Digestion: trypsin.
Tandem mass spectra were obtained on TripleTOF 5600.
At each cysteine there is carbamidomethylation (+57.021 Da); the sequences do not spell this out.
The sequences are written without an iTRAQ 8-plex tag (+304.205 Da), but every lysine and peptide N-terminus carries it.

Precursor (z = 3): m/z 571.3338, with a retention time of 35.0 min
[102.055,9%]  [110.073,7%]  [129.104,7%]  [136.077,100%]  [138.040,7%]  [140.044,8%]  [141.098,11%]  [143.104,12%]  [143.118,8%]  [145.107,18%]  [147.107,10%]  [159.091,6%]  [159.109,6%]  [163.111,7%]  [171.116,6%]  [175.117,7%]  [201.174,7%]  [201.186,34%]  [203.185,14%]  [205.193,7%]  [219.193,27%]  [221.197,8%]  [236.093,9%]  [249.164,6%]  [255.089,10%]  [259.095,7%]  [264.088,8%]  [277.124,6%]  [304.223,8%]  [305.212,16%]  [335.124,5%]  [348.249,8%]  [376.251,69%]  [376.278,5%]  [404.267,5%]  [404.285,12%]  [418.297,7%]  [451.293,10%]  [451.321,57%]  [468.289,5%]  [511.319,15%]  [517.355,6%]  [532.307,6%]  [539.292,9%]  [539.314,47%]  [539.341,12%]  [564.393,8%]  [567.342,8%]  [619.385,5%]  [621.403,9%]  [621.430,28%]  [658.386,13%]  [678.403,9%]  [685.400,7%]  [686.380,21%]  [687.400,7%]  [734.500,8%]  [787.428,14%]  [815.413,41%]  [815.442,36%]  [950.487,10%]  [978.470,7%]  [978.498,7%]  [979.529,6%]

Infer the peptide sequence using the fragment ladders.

The precursor at m/z 571.3338, charge 3+, has a neutral mass of 1710.980 Da.

y series, C-terminal residue first, counted from water plus a proton (19.018):
y1 451.321: +432.303 = K(+304.21)
y2 564.393: +113.072 = L/I
y3 621.430: +57.037 = G
y4 734.500: +113.070 = L/I
From the last y ion up to MH+: 977.49 = a stretch that the mass alone does not identify

b ions, from the N-terminus, starting at a proton (1.007):
b1 376.251: +375.244 = A with the terminal +304.21
b2 539.314: +163.063 = Y
b3 686.380: +147.066 = F
b4 815.413: +129.033 = E

From b 815.413, y 734.500 and the neutral mass: 163.08 = Y

So the match is AYFEYLGLK, and its mass works out to 1710.981 Da. The ladders do not distinguish L from I.

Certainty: high, 99%
Fragment assignments: y1 = 451.321; y2 = 564.393; y3 = 621.430; y4 = 734.500; b1 = 376.251; b2 = 539.314; b3 = 686.380; b4 = 815.413; b5 = 978.498; a1 = 348.249; a2 = 511.319; a3 = 658.386; a4 = 787.428; immonium E = 102.055; immonium Y = 136.077; tag ion = 305.212